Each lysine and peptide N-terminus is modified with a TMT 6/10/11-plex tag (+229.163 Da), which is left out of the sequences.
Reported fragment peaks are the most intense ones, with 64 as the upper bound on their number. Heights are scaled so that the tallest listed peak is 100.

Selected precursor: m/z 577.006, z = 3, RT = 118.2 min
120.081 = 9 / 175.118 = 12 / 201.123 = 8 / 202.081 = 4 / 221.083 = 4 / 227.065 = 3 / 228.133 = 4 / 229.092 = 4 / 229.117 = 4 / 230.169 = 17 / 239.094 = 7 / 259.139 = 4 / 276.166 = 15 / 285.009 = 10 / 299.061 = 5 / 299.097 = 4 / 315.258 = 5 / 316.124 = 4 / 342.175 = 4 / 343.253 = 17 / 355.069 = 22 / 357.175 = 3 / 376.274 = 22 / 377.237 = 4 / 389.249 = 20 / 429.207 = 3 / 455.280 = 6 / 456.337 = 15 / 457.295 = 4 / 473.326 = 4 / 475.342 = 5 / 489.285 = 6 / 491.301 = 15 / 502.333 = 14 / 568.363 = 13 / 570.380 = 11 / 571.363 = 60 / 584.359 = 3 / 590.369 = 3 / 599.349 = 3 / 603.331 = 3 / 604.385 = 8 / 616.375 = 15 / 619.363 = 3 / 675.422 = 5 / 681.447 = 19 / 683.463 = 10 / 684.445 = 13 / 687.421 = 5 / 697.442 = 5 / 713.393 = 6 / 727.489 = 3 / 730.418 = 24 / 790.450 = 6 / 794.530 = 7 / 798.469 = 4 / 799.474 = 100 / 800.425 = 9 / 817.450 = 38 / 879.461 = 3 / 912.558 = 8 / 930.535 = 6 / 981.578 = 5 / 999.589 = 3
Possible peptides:
1) LIDLDLSNNLITR: near certain
Modifications: only the fixed ones
Share of listed intensity explained: 64%
Cleavages seen: 12 of 12
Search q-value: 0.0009
Order not fixed by the main ion series: none
Identified fragments: y_1 +R at 175.12, y_2 +T at 276.17, y_3 +I at 389.25, y_4 +L at 502.33, y_5 +N at 616.38, y_6 +N at 730.42, y_7 +S at 817.45, y_8 +L at 930.54, b_1 +L at 343.25, b_2 +I at 456.34, b_3 +D at 571.36, b_4 +L at 684.45, b_5 +D at 799.47, b_6 +L at 912.56, b_7 +S at 999.59, y_2-17 at 259.14, y_5-17 at 599.35, y_6-17 at 713.39, y_7-17 at 800.43, b_7-18 at 981.58, a_1 at 315.26, int LS at 201.12, int SN at 202.08, int NL at 228.13, int NN at 229.09, int ID at 229.12, int SNN at 316.12, int NNL at 342.18, int LSNN at 429.21, tag ion at 230.17

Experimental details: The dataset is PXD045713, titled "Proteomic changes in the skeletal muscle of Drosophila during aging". The sample material stems from Drosophila melanogaster. Protease for the digest: trypsin. Run on Orbitrap Fusion, fragmented with HCD.